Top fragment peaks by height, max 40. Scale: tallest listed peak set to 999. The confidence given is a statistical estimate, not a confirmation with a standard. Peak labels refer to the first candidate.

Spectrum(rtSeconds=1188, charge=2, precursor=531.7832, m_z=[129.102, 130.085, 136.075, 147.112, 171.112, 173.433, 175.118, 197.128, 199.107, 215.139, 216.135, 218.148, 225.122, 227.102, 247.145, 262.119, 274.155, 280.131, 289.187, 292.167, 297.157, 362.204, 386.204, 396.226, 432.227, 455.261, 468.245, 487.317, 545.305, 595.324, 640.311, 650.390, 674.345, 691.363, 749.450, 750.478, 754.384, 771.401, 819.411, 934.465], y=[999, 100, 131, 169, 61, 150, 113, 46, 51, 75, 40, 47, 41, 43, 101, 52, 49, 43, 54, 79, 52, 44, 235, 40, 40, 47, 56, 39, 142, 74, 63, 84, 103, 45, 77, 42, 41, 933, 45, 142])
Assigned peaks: 175.118 y1; 545.305 y4; 674.345 y5; 771.401 y6; 386.204 y6^2+; 934.465 y7; 292.167 b2; 274.155 b2-H2O; 199.107 PE-CO internal; 227.102 PE internal; 468.245 PELQ internal; 136.075 imm. Y
Top candidate: KYPELQER 99%
Matched intensity: 43%; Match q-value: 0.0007; Protein: Oligopeptidase F (pepF, D5REC7); Residues: 126-133; Measured neutral mass: 1061.552 Da; Residues whose order the peaks leave open: L5-E7

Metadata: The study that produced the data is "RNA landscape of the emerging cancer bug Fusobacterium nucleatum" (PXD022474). The material is from Fusobacterium nucleatum subsp. nucleatum ATCC 23726. Recorded for this sample: strain: ATCC 23726. Protease used: trypsin. Measured on Orbitrap Fusion (HCD).